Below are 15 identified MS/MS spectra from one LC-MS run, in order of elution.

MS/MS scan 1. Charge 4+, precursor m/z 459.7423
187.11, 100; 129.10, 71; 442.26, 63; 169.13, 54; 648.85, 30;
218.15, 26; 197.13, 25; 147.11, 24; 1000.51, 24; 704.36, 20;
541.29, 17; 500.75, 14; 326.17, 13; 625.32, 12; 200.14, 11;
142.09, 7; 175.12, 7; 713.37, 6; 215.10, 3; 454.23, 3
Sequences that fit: {"DVPVEPAKPAQDAKQDK": "probable, 90%"}
Fragment matches:
129.10	y1-H2O
147.11	y1
169.13	int(VP-CO)
187.11	a2
197.13	int(VP)
200.14	int(AK)
215.10	b2
326.17	int(PVE)
500.75	y9²⁺
541.29	y15³⁺
648.85	y12²⁺
704.36	y6
713.37	y13²⁺
1000.51	y9

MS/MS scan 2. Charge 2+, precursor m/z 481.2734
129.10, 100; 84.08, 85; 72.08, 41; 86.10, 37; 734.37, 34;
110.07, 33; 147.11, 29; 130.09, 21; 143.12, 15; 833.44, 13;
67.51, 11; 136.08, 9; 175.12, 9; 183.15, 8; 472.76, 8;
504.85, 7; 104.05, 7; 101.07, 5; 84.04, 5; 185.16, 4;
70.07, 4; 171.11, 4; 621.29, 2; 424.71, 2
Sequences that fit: {"KVIEDMVK": "secure, 99%"}
Fragment matches:
72.08	immonium V
84.04	immonium E-H2O
84.08	immonium K-NH3
86.10	immonium L/I
104.05	immonium M
129.10	y1-H2O
130.09	y1-NH3
147.11	y1
472.76	precursor-NH3²⁺
621.29	y5
734.37	y6
833.44	y7

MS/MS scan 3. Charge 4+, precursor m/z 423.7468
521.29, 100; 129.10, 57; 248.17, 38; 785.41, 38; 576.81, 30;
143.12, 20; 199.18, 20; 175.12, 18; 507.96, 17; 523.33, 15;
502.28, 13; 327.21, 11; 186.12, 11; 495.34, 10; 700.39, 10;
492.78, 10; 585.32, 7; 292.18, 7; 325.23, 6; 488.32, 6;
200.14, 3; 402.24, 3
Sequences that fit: {"GLRPVQGGARPDLTVR": "secure, 99%"}
Fragment matches:
143.12	a2
175.12	y1
327.21	b3
488.32	y4
492.78	y9²⁺
495.34	a5
507.96	y14³⁺
521.29	y10²⁺
523.33	b5
576.81	y11-NH3²⁺
585.32	y11²⁺

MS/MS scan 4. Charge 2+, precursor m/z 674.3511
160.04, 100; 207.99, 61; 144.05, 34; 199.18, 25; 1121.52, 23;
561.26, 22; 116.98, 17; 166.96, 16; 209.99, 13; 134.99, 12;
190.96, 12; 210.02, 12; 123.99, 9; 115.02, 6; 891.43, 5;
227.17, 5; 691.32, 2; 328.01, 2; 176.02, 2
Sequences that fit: {"LITESLHDYTR": "probable, 90%"}
Fragment matches:
199.18	a2
227.17	b2
561.26	y9²⁺
691.32	y5
891.43	y7
1121.52	y9

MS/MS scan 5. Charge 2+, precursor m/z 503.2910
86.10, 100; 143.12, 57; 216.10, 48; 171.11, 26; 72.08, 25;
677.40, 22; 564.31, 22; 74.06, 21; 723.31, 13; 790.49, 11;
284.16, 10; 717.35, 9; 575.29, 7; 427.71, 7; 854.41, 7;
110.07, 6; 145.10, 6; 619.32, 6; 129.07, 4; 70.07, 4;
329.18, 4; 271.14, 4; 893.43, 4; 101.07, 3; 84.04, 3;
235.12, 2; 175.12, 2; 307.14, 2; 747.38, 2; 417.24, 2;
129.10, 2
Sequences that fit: {"TNILFNGVK": "secure, 98%"}
Fragment matches:
72.08	immonium V
74.06	a1
86.10	immonium L/I
129.10	y1-H2O
216.10	b2
271.14	int(NGV)
329.18	b3
417.24	y4
564.31	y5
677.40	y6
790.49	y7

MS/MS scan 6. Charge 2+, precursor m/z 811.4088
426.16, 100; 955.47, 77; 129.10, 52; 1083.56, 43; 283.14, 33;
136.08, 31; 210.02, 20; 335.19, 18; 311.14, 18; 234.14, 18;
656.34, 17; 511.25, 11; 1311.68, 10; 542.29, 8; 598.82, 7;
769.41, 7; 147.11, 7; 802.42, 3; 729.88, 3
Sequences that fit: {"YFDIKGEYTGLTSK": "secure, 99%"}
Fragment matches:
129.10	y1-H2O
136.08	immonium Y
147.11	y1
234.14	y2
283.14	a2
311.14	b2
335.19	y3
426.16	b3
542.29	y10²⁺
598.82	y11²⁺
656.34	y12²⁺
729.88	y13²⁺
769.41	y7
955.47	y9
1083.56	y10
1311.68	y12

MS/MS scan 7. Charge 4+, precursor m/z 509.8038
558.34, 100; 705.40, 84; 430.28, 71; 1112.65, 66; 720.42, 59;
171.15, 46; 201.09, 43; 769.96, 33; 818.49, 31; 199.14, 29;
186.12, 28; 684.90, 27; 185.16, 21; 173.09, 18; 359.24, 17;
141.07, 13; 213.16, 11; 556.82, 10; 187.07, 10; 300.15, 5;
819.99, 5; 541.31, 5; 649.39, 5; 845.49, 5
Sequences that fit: {"ADLVVVAAGKPGLVKGEWVK": "probable, 90%"}
Fragment matches:
187.07	b2
300.15	b3
556.82	y10²⁺
649.39	y12²⁺
684.90	y13²⁺
720.42	y14²⁺
769.96	y15²⁺
845.49	y7
1112.65	y10

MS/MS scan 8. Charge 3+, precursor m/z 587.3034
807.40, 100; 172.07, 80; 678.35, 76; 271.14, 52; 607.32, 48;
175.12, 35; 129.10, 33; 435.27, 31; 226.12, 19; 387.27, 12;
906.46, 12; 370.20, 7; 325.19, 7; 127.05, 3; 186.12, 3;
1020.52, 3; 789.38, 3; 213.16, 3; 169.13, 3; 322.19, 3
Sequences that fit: {"GNVVLEQNVEAGDIFR": "secure, 99%"}
Fragment matches:
172.07	b2
175.12	y1
213.16	int(VL)
271.14	b3
322.19	y2
370.20	b4
435.27	y3
607.32	y5
678.35	y6
807.40	y7
906.46	y8
1020.52	y9

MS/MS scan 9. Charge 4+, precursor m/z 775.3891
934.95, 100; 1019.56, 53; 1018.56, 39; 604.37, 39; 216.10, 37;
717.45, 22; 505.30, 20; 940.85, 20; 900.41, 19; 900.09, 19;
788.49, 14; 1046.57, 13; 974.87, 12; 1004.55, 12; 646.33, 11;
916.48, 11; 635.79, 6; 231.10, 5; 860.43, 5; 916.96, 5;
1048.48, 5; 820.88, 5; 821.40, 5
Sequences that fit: {"AISNWYKDRYEVDIDPESEAIVTIGSK": "probable, 90%"}
Fragment matches:
505.30	y5
604.37	y6
717.45	y7
788.49	y8
820.88	b13²⁺
934.95	b15²⁺
1004.55	y10

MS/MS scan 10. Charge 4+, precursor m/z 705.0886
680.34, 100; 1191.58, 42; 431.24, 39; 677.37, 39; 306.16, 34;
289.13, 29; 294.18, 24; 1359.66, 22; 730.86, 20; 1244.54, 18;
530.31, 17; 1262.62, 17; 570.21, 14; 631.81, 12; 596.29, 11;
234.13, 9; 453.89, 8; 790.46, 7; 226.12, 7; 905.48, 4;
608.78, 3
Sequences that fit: {"WFNDEKGYGFITPAGGGDDLFVHFK": "probable, 90%"}
Fragment matches:
226.12	int(PAG)
294.18	y2
306.16	a2
431.24	y3
453.89	y13³⁺
530.31	y4
596.29	y11²⁺
631.81	y12²⁺
677.37	y5
680.34	y13²⁺
730.86	y14²⁺
790.46	y6
905.48	y7
1191.58	y11
1244.54	b10
1262.62	y12
1359.66	y13

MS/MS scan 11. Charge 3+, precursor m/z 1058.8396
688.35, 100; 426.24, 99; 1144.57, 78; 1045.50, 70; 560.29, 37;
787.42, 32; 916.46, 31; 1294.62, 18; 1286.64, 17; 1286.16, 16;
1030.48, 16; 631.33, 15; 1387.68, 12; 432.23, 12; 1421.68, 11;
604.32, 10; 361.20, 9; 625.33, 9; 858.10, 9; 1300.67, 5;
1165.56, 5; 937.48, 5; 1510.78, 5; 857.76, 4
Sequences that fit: {"GLYPPPPGASPYMGLEC[+57.0215]SGVVEEVGAGAAWR": "probable, 90%"}
Fragment matches:
361.20	y2
432.23	y3
560.29	y5
625.33	b6
631.33	y6
688.35	y7
787.42	y8
916.46	y9
937.48	b10
1045.50	y10
1144.57	y11
1300.67	y13
1387.68	y14

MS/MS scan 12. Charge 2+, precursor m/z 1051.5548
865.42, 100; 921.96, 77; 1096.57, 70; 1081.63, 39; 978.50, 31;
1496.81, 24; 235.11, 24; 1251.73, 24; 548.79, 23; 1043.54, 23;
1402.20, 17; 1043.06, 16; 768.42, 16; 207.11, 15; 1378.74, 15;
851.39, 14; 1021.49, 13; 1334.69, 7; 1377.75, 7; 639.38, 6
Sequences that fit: {"KAMFQNMAVSLIEHELIK": "probable, 90%"}
Fragment matches:
639.38	y5
768.42	y6
851.39	b7
865.42	b15²⁺
921.96	b16²⁺
978.50	b17²⁺
1021.49	b9
1081.63	y9
1251.73	y11
1334.69	b12
1496.81	y13

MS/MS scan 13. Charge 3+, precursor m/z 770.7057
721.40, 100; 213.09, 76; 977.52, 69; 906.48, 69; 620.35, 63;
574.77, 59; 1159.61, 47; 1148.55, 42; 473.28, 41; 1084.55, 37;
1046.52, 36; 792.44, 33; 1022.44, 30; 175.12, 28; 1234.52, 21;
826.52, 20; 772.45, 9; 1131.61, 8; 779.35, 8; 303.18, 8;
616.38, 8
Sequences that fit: {"FGLGC[+57.0215]MLDQPDVANATFGLGAR": "secure, 99%"}
Fragment matches:
175.12	y1
213.09	int(PD)
303.18	y3
473.28	y5
620.35	y6
721.40	y7
779.35	b7
792.44	y8
906.48	y9
977.52	y10
1022.44	b9
1234.52	b11

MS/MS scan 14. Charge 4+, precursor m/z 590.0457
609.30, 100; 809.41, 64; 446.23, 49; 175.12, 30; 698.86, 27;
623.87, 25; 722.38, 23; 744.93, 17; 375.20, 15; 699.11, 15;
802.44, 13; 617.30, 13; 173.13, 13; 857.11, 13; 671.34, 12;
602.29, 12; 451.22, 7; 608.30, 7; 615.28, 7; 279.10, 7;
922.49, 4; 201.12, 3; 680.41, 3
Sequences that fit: {"QKQYAPMSIADMALSLYAAER": "probable, 90%"}
Fragment matches:
173.13	int(SI-CO)
175.12	y1
201.12	int(SI)
375.20	y3
446.23	y4
602.29	b5-NH3
608.30	b11-H2O²⁺
609.30	y5
615.28	int(PMSIAD)
617.30	b11²⁺
722.38	y6
809.41	y7
922.49	y8

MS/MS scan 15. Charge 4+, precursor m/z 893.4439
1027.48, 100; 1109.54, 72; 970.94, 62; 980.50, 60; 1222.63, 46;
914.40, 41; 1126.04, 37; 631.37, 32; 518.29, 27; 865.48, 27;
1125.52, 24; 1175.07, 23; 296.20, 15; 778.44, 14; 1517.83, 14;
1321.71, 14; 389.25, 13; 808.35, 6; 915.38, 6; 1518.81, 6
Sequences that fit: {"SKEEANDYRYFPDPDLLPVVIEDSFLETIR": "probable, 90%"}
Fragment matches:
296.20	int(PVV)
389.25	y3
518.29	y4
631.37	y5
778.44	y6
808.35	b13²⁺
865.48	y7
914.40	b15²⁺
970.94	b16²⁺
980.50	y8
1027.48	b17²⁺
1109.54	y9
1125.52	b19²⁺
1175.07	b20²⁺
1222.63	y10
1321.71	y11
1517.83	y13

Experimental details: The sample is from Pseudomonas putida KT2440. Sample conditions: strain: PaW85 (KT2440 isogenic); material: whole cells; genotype: wild type; medium: M9 glucose + casamino acids; time: mid-log phase. The protease used was trypsin. Mass spectrometer: LTQ Orbitrap XL.